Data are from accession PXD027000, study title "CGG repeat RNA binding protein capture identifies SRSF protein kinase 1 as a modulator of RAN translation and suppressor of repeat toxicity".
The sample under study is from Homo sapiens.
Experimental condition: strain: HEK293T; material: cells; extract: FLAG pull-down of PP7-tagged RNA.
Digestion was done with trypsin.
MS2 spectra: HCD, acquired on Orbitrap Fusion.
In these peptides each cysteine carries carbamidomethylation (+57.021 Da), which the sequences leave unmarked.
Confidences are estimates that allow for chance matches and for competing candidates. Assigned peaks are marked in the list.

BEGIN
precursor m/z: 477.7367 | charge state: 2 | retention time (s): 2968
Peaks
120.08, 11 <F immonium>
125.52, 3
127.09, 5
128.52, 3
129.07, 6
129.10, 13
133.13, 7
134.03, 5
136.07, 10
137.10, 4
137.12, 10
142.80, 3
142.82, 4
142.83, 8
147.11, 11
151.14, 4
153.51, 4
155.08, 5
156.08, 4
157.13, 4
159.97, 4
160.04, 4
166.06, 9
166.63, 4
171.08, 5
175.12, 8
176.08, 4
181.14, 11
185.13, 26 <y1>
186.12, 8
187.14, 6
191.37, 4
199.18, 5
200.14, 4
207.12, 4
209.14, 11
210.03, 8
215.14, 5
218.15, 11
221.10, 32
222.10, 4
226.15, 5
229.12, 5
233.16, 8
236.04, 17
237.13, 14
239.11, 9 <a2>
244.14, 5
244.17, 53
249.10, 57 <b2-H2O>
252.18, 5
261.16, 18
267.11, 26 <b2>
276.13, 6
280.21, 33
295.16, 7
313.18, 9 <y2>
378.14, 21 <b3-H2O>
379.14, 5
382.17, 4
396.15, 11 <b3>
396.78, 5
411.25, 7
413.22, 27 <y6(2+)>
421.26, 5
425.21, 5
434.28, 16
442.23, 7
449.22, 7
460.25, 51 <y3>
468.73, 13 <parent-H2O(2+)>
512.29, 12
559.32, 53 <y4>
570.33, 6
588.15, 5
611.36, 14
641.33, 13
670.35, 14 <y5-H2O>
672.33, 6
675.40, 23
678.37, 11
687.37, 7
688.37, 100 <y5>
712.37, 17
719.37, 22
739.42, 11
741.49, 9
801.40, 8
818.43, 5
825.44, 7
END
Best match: EHEVFQR[+10.0083] [very strong, 99%]
PTMs: a heavy SILAC label on R7
Elemental formula: C35[13C]6H61N9[15N]4O13
Calculated monoisotopic mass: 953.4594 Da
Mass error: -0.6 ppm
Share of listed intensity explained: 39%
Species: Homo sapiens
Neutral mass: 953.459 Da